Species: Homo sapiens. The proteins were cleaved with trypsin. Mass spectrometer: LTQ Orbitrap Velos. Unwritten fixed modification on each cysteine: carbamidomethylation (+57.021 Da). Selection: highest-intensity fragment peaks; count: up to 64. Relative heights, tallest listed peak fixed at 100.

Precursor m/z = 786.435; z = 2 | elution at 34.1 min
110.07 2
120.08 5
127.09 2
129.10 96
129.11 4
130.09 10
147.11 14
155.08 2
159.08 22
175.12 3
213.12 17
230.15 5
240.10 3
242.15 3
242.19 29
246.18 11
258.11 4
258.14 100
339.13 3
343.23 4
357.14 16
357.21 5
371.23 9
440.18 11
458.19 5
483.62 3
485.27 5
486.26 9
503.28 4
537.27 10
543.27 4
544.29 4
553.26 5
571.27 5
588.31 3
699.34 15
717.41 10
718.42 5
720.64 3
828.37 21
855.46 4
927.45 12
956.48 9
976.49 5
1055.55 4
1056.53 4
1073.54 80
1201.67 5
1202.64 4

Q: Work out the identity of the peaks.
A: 147.11: y1; 246.18: y2; 503.28: y4; 717.41: y6; 976.49: y9; 1073.54: y10; 537.27: y10 2+; 159.08: b2; 258.14: b3; 371.23: b4; 855.46: b9; 129.10: y1-H2O; 130.09: y1-NH3; 357.21: y3-H2O; 485.27: y4-H2O; 486.26: y4-NH3; 1055.55: y10-H2O; 1056.53: y10-NH3; 230.15: a3; 343.23: a4; 127.09: PG-CO internal; 155.08: PG internal; 240.10: QE-H2O internal; 242.15: LQ internal; 242.19: LK internal; 258.11: QE internal; 357.14: PGSD internal; 458.19: PGSDT internal; 571.27: PGSDTL internal

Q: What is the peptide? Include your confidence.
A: TGVLKPGSDTLQEVK
P(correct): 99%

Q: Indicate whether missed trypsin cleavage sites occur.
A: No missed sites.